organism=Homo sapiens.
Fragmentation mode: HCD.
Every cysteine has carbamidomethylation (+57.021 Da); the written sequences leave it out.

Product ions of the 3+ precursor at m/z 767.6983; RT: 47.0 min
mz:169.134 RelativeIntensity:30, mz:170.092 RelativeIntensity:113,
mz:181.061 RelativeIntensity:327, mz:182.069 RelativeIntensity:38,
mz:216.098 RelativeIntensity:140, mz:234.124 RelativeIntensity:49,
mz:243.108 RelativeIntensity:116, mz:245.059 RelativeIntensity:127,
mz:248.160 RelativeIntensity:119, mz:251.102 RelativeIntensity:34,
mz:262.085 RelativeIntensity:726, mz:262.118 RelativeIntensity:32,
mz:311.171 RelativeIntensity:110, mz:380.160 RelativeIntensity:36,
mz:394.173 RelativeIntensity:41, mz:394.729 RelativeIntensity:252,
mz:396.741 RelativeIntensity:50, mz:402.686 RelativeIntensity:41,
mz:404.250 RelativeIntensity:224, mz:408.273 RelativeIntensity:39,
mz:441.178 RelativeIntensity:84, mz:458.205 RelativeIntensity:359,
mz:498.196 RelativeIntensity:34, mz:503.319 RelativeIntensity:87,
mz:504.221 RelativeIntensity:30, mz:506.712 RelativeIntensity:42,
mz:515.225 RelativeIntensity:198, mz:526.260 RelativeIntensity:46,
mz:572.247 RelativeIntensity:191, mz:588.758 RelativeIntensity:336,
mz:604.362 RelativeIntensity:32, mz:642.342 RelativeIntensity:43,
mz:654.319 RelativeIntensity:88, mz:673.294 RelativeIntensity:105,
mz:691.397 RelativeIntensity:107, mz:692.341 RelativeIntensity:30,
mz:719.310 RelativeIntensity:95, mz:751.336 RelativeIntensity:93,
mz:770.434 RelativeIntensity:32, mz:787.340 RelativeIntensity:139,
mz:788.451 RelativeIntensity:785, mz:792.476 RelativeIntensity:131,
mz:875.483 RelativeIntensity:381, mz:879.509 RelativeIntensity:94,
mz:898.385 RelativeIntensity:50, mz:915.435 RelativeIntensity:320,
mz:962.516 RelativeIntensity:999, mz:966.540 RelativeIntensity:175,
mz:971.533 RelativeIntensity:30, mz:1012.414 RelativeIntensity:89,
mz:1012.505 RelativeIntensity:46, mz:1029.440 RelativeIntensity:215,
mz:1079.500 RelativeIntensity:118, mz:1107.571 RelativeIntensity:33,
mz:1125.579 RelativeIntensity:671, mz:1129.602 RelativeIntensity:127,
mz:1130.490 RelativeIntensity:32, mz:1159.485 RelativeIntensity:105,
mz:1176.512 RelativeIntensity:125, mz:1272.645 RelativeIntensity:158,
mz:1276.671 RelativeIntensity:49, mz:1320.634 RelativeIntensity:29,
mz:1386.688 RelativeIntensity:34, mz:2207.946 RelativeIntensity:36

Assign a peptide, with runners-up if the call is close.
NM[+15.9949]PVNTNQNFYSSPSTVGVTK
How sure: firm, 99%

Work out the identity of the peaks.
216.098 internal NT, 234.124 internal NF-CO, 243.108 internal NQ, 245.059 b2-NH3, 248.160 y2, 251.102 internal YS, 262.085 b2, 262.118 internal NF, 311.171 internal PVN, 394.729 y8++, 404.250 y4, 441.178 b4-NH3, 458.205 b4, 503.319 y5, 504.221 internal NQNF, 526.260 internal PVNTN, 572.247 b5, 604.362 y6, 654.319 internal PVNTNQ, 673.294 b6, 691.397 y7, 770.434 y8-H2O, 787.340 b7, 788.451 y8, 875.483 y9, 962.516 y10, 1012.414 b9-NH3, 1029.440 b9, 1107.571 y11-H2O, 1125.579 y11, 1159.485 b10-NH3, 1176.512 b10, 1272.645 y12, 1386.688 y13

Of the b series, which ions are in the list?
b2, b4, b5, b6, b7, b9 and b10.